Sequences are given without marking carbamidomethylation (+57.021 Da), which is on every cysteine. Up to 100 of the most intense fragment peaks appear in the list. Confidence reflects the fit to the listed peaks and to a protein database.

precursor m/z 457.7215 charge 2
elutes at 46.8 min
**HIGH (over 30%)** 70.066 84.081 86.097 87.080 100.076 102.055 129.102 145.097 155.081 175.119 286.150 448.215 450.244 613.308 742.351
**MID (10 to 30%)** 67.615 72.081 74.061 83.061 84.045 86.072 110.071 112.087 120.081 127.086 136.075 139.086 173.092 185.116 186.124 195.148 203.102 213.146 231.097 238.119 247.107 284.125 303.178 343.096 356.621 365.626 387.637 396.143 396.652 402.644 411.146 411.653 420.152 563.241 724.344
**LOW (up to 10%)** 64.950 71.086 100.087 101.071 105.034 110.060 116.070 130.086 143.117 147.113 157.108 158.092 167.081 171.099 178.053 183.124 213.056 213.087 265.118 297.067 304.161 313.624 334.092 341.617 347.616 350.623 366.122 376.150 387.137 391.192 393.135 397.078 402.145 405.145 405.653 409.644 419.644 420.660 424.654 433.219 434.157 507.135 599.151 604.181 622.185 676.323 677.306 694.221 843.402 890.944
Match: ATEYFQR
Confidence in the match: high
Modifications: none; Calculated monoisotopic mass: 913.4294 Da; Mass error: -1.0 ppm; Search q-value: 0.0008; Residues whose order the peaks leave open: none
Explained peaks: imm(T) (74.061) | imm(E-H2O) (84.045) | imm(Q) (101.071) | imm(E) (102.055) | imm(R-NH3) (112.087) | imm(F) (120.081) | imm(Y) (136.075) | a2 (145.097) | b2-H2O (155.081) | y1-H2O (157.108) | y1-NH3 (158.092) | b2 (173.092) | y1 (175.119) | b3-H2O (284.125) | y2-NH3 (286.150) | y2 (303.178) | y3-NH3 (433.219) | y3 (450.244) | y4 (613.308) | y5-H2O (724.344) | y5 (742.351) | y6 (843.402)

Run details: Sample species: Arabidopsis thaliana. Sample conditions: material: flowers, immunoprecipitated. Proteolysis: trypsin. Instrument = Q Exactive.